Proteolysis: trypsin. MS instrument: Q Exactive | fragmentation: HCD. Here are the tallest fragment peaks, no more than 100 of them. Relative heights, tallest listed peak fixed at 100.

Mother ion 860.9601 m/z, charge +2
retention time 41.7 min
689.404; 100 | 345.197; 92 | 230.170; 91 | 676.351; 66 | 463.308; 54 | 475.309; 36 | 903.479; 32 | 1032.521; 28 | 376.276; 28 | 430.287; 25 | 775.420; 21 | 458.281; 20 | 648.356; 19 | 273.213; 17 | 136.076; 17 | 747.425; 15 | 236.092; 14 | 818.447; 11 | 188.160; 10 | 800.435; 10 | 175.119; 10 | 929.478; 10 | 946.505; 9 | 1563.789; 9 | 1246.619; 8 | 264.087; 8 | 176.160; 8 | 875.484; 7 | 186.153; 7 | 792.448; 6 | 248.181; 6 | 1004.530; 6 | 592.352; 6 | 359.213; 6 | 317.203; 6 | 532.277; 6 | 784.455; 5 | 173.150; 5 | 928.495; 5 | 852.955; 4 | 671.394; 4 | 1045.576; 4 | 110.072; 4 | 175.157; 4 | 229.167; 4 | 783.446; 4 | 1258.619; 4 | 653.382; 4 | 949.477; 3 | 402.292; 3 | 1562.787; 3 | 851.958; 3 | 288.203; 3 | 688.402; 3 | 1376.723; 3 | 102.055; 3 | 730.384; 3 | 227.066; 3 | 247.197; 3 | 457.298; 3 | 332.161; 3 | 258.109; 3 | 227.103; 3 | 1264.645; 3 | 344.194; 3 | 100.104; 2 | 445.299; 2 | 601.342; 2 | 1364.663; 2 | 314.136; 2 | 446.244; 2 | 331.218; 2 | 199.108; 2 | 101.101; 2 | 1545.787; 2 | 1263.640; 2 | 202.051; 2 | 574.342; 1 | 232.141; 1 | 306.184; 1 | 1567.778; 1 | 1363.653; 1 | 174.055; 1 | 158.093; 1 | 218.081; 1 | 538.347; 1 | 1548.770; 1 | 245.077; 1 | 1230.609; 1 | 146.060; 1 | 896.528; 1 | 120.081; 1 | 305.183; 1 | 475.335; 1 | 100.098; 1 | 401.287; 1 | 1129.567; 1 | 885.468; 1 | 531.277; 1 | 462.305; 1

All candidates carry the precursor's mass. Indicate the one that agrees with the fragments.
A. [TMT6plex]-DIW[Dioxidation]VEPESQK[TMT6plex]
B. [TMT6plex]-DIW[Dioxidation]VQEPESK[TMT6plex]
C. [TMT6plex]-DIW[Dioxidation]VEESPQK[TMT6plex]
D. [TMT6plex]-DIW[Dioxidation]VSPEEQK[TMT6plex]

B ([TMT6plex]-DIW[Dioxidation]VQEPESK[TMT6plex]).

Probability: 0.90
What each peak is:
- y(1), 376.276
- y(2), 463.308
- y(3), 592.352
- y(4), 689.404
- y(5), 818.447
- y(6), 946.505
- y(7), 1045.576
- y(8), 1263.640
- y(9), 1376.723
- b(1), 345.197
- b(2), 458.281
- b(3), 676.351
- b(4), 775.420
- b(5), 903.479
- b(6), 1032.521
- b(7), 1129.567
- b(8), 1258.619
- y(2)-18, 445.299
- y(3)-18, 574.342
- y(4)-18, 671.394
- y(5)-18, 800.435
- y(6)-18, 928.495
- y(6)-17, 929.478
- y(8)-17, 1246.619
- b(5)-18, 885.468
- a(1), 317.203
- a(2), 430.287
- a(3), 648.356
- a(4), 747.425
- a(5), 875.484
- a(6), 1004.530
- precursor-18^2+, 851.958
- int. EP-28, 199.108
- int. EP, 227.103
- int. QE, 258.109
- int. PES, 314.136
- int. IW[Dioxidation], 332.161
- E immonium, 102.055
- tag ion, 230.170
- y(8) isotope, 1264.645